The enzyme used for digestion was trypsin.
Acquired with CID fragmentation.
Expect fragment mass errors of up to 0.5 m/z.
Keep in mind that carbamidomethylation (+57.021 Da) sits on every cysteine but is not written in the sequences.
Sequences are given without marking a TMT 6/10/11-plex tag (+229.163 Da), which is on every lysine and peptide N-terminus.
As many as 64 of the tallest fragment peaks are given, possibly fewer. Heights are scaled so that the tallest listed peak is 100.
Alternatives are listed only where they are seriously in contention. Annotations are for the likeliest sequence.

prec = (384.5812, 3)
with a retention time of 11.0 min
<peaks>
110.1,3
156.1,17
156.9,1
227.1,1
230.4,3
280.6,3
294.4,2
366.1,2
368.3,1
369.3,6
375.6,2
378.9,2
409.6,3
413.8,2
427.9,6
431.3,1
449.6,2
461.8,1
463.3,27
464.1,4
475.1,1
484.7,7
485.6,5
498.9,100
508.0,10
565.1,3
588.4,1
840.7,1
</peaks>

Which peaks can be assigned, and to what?
156.1  y1
565.1  y6
294.4  b1(2+)
427.9  b4(2+)
463.3  b5(2+)
498.9  b6(2+)
378.9  parent-H2O(3+)
110.1  imm H

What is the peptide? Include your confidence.
KPGLAAH (firm)

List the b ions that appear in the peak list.
b1, b4, b5 and b6.

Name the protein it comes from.
Mitogen-activated protein kinase kinase kinase kinase 5 (MAP4K5, Q9Y4K4, Homo sapiens), residues 589 to 595; number of other genes with the same peptide: 1.